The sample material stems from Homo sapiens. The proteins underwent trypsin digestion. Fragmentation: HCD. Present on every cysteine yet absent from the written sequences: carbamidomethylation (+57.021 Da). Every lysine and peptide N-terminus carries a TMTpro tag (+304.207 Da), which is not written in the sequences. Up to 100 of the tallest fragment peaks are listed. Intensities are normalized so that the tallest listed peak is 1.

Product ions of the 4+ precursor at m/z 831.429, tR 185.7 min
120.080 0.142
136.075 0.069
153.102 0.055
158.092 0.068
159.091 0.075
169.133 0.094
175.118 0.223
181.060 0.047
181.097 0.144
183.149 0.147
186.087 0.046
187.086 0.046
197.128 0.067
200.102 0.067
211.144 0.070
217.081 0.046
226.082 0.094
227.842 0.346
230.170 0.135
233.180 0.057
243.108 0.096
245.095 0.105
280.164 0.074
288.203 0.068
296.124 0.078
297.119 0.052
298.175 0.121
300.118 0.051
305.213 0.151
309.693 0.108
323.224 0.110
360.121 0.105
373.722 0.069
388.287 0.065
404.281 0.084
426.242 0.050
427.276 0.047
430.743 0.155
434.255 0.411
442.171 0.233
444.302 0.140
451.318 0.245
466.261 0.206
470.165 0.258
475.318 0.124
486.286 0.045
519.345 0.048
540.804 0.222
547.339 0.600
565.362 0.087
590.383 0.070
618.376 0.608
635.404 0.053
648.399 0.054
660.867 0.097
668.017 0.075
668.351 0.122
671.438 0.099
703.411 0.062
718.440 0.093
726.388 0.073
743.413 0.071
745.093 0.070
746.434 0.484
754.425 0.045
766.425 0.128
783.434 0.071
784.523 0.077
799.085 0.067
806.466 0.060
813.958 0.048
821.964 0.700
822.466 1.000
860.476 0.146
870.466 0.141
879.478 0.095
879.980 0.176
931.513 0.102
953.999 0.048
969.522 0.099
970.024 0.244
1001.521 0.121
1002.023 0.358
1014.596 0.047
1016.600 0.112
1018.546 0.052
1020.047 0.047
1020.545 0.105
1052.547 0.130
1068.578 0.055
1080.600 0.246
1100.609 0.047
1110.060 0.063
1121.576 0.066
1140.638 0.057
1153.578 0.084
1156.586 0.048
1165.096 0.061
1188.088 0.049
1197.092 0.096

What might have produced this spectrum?
ELAQNASSDTPM[Oxidation]DPVTFIQTLPSDLRR
P(correct): 0.98

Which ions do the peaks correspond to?
F immonium 120.080 | y1-NH3 158.092 | y1 175.118 | internal PVT-H2O 280.164 | internal PVT 298.175 | internal PSD 300.118 | intact tag 305.213 | internal PM[Oxidation]D 360.121 | y3-NH3 427.276 | b1 434.255 | y3 444.302 | a2 519.345 | b2 547.339 | a3 590.383 | b3 618.376 | y17 3+ 668.017 | y17 3+ 13C 668.351 | a4 718.440 | y6-NH3 726.388 | y6 743.413 | b4 746.434 | y14 2+ 821.964 | y14 2+ 13C 822.466 | b5 860.476 | y15-H2O 2+ 870.466 | y15 2+ 879.478 | y15 2+ 13C 879.980 | b6 931.513 | y17-CH4SO 2+ 969.522 | y17 2+ 1001.521 | b7 1018.546 | y9-NH3 1068.578